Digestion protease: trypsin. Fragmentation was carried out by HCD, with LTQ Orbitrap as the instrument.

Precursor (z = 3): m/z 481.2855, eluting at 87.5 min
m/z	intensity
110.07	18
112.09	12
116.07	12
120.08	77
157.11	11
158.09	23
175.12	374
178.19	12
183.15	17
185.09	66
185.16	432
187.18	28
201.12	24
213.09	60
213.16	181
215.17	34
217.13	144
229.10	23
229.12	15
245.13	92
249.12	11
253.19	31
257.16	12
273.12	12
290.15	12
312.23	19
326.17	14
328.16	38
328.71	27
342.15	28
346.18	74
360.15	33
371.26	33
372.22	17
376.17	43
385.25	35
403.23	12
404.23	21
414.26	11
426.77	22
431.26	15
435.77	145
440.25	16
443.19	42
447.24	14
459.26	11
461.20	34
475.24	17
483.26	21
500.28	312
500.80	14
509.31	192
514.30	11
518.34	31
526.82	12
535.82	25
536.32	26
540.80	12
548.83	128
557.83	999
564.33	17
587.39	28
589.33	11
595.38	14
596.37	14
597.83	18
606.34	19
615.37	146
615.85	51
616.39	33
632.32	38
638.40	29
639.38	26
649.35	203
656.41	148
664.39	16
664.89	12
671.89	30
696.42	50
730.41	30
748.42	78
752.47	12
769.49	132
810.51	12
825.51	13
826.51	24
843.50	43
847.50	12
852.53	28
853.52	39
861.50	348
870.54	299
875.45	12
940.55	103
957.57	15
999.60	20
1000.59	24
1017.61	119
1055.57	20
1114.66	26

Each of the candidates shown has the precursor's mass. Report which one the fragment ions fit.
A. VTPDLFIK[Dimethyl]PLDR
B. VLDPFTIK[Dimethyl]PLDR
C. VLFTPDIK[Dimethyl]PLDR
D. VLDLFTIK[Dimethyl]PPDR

Pick B, VLDPFTIK[Dimethyl]PLDR. b and y ions matched: 10 for A, 16 for B, 10 for C and 6 for D.

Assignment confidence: 90%
Peak assignments:
112.09: immonium R-NH3
120.08: immonium F
157.11: y1-H2O
158.09: y1-NH3
175.12: y1
185.09: internal DP-CO
185.16: a2
201.12: internal LD-CO
213.09: internal DP
213.16: b2
217.13: internal PF-CO
229.12: internal LD
245.13: internal PF
249.12: internal FT
273.12: y2-NH3
290.15: y2
326.17: internal LDP
328.71: y5(2+)
346.18: internal PFT
360.15: internal DPF
371.26: internal TIK[Dimethyl]
372.22: y9(3+)
385.25: y6(2+)
403.23: y3
426.77: y7-H2O(2+)
435.77: y7(2+)
459.26: internal PFTI
461.20: internal DPFT
483.26: y4-NH3
500.28: y4
509.31: y8(2+)
518.34: internal FTIK[Dimethyl]
548.83: y9-H2O(2+)
557.83: y9(2+)
606.34: y10-H2O(2+)
638.40: y5-H2O
639.38: y5-NH3
656.41: y5
671.89: y11(2+)
752.47: y6-NH3
769.49: y6
852.53: y7-H2O
853.52: y7-NH3
870.54: y7
999.60: y8-H2O
1000.59: y8-NH3
1017.61: y8
1114.66: y9